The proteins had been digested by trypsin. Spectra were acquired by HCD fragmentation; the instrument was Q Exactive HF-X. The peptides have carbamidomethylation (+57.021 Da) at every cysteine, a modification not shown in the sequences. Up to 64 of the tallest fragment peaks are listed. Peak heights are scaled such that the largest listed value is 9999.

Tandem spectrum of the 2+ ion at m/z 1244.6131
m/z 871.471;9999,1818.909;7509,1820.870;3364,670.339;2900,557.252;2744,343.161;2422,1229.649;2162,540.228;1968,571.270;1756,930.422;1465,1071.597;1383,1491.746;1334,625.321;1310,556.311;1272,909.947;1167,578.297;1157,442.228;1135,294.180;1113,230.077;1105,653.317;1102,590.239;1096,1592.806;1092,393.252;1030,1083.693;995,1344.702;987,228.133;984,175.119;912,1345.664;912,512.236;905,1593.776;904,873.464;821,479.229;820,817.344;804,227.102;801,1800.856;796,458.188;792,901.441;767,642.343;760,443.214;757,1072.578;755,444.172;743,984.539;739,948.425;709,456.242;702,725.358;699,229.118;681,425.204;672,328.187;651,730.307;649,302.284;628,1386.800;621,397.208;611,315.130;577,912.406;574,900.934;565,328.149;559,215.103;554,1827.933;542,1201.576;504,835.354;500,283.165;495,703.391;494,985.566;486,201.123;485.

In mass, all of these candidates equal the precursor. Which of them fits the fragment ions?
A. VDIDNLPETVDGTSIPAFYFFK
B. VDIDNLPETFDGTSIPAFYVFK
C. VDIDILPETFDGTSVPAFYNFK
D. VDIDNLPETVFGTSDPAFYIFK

Answer: B
Compare the matched b and y ions: 10 for A, 18 for B, 6 for C and 10 for D.

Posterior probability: 99%
Fragment assignments: 201.123 int(SI) | 215.103 b2 | 227.102 int(PE) | 228.133 int(NL) | 229.118 int(DI) | 230.077 int(DN) | 294.180 y2 | 328.149 int(PET) | 328.187 b3 | 343.161 int(IDN) | 393.252 y3 | 425.204 b4-H2O | 443.214 b4 | 456.242 int(IDNL) | 458.188 int(DIDN) | 479.229 int(PAFY) | 540.228 b5-NH3 | 556.311 y4 | 557.252 b5 | 578.297 int(PAFYV) | 642.343 a6 | 653.317 b6-NH3 | 670.339 b6 | 703.391 y5 | 871.471 y7 | 900.934 y16-H2O++ | 901.441 y16-NH3++ | 909.947 y16++ | 984.539 y8 | 1071.597 y9 | 1229.649 y11 | 1344.702 y12 | 1491.746 y13 | 1592.806 y14 | 1800.856 y16-H2O | 1818.909 y16